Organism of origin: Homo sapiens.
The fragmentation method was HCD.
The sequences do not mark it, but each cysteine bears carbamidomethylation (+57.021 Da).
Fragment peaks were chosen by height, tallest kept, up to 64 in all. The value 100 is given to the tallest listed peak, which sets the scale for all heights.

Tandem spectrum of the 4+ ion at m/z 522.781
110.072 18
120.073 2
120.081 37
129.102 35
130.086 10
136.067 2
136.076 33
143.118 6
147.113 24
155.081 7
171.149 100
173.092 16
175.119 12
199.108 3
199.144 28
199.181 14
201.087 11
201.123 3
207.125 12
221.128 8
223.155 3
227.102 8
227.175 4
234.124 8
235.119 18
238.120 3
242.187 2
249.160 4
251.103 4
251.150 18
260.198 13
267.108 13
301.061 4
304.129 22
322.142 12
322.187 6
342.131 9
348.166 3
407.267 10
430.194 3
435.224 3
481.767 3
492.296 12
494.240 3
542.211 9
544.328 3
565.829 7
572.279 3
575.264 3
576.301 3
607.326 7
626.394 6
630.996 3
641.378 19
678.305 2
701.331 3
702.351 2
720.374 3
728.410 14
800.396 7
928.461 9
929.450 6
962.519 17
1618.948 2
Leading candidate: VVASYLHEVQPHSPHFLK, probability 90%
PTMs: none | Theoretical neutral mass: 2087.0952 Da | Matched intensity: 68%
Marked peaks: {"a2": 171.15, "imm(F)": 120.08, "y1-H2O": 129.10, "imm(Y)": 136.08, "b2": 199.14, "y1": 147.11, "ASY-H2O internal": 304.13, "y5": 641.38, "PH internal": 235.12, "LH internal": 251.15, "imm(H)": 110.07, "y8": 962.52, "y6": 728.41, "y2": 260.20, "HE internal": 267.11, "PH-CO internal": 207.13, "ASY internal": 322.14, "y1-NH3": 130.09, "y3": 407.27, "SY internal": 251.10, "ASYL internal": 435.22, "LH-CO internal": 223.16, "y4": 544.33, "HEVQ internal": 494.24, "y8²⁺": 481.77, "a3": 242.19}